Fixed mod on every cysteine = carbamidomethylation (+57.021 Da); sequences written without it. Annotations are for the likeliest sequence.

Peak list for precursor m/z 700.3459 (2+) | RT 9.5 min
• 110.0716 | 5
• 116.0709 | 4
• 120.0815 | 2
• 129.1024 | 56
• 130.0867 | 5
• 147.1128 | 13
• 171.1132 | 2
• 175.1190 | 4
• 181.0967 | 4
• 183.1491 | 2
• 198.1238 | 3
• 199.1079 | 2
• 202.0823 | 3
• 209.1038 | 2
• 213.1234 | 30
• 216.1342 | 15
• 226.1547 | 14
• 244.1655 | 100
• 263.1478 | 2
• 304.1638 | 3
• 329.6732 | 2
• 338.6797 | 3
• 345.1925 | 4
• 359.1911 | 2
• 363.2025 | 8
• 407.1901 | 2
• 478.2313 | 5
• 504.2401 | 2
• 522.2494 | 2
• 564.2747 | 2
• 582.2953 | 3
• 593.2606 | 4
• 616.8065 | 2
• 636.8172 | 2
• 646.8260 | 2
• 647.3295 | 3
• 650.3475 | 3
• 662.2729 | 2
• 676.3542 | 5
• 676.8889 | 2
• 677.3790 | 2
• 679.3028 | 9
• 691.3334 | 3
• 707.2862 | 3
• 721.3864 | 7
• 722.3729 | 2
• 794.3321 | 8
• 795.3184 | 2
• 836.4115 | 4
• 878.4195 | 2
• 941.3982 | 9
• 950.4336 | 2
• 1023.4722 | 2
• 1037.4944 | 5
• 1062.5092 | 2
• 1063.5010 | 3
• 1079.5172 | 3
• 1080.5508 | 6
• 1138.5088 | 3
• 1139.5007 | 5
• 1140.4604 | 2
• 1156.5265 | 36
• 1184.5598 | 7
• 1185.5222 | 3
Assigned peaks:
y1 +K	147.1128
y2 +P	244.1655
y3 +D	359.1911
y4 +Y	522.2494
y5 +K	650.3475
y6 +A	721.3864
y7 +N[+0.9840]	836.4115
y9 +SN	1037.4944
y10 +F	1184.5598
b2 +SK	216.1342
b3 +F	363.2025
b5 +SN	564.2747
b6 +N[+0.9840]	679.3028
b10	1156.5265
y1-H2O	129.1024
y1-NH3	130.0867
y2-H2O	226.1547
y4-H2O	504.2401
b2-H2O	198.1238
b2-NH3	199.1079
b3-H2O	345.1925
b6-NH3	662.2729
b10-H2O	1138.5088
b10-NH3	1139.5007
p-H2O++	691.3334
int SN	202.0823
int KYD	407.1901
int N[+0.9840]AKY	478.2313
imm. F	120.0815
Sequence: SKFSNN[+0.9840]AKYDPK
Estimated probability: 0.99
Next best: none close
Modified residues: deamidation on N6
Molecular formula: C62H94N16O21
Mass error: -0.5 ppm
Matched intensity: 70%
Cleavages seen: 9 of 11
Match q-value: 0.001
From protein: Autotaxin (ENPP2, Q13822)
Protein positions: 395-406
Species: Homo sapiens
Precursor neutral mass: 1398.677 Da
Order taken from the database: S1-K2, S4-N5

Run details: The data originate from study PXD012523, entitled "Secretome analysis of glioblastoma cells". The sample derives from Homo sapiens. The sample: strain: LN308 glioblastoma cell line; material: conditioned medium (secretome); medium: serum-free DMEM; extract: ethanol-precipitated proteins, tryptic digest. The digestion used trypsin. Acquisition details: instrument Q Exactive, fragmentation HCD.